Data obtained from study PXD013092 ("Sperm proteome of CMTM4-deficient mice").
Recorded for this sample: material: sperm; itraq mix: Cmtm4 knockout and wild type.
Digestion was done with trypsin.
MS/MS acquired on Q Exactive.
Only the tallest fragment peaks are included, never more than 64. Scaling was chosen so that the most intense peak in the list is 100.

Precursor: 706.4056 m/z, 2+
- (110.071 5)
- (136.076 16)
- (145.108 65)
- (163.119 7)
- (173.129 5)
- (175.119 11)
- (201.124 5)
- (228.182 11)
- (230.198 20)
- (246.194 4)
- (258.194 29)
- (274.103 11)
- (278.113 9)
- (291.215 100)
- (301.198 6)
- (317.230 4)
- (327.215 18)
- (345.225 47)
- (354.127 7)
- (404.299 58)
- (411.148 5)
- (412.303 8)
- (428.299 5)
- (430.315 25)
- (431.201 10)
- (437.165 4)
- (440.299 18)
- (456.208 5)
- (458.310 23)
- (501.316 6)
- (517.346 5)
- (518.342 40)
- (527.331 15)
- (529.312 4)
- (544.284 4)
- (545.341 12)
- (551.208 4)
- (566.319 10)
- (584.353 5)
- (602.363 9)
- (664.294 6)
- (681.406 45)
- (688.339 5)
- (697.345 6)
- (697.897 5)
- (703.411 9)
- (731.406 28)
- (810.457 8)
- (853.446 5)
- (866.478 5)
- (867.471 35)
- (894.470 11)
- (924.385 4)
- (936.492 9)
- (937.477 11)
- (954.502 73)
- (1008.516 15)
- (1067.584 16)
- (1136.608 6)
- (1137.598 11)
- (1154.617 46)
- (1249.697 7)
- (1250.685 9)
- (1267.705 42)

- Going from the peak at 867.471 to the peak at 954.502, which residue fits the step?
  The observed gap, 87.031, agrees with the residue mass of serine (S), 87.032.

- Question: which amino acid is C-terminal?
  Lysine, symbol K.

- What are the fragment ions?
  291.215 [y(1)]; 404.299 [y(2)]; 518.342 [y(3)]; 681.406 [y(4)]; 867.471 [y(6)]; 954.502 [y(7)]; 1067.584 [y(8)]; 1154.617 [y(9)]; 258.194 [b(1)]; 345.225 [b(2)]; 458.310 [b(3)]; 545.341 [b(4)]; 602.363 [b(5)]; 731.406 [b(6)]; 894.470 [b(7)]; 1008.516 [b(8)]; 501.316 [y(3)-NH3]; 936.492 [y(7)-H2O]; 937.477 [y(7)-NH3]; 1136.608 [y(9)-H2O]; 1137.598 [y(9)-NH3]; 327.215 [b(2)-H2O]; 440.299 [b(3)-H2O]; 527.331 [b(4)-H2O]; 584.353 [b(5)-H2O]; 230.198 [a(1)]; 317.230 [a(2)]; 430.315 [a(3)]; 517.346 [a(4)]; 703.411 [a(6)]; 866.478 [a(7)]; 697.897 [parent-NH3++]; 173.129 [internal SI-CO]; 201.124 [internal SI]; 274.103 [internal SGE]; 278.113 [internal YN]; 437.165 [internal SGEY]; 136.076 [immonium Y]; 145.108 [intact tag]

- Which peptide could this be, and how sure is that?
  (itraq4)-LSISGEYNLK(itraq4)
Confidence: confident, 99%

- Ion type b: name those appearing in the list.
  b1, b2, b3, b4, b5, b6, b7 and b8.

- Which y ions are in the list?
  y1, y2, y3, y4, y6, y7, y8 and y9.

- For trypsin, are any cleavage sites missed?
  There are none.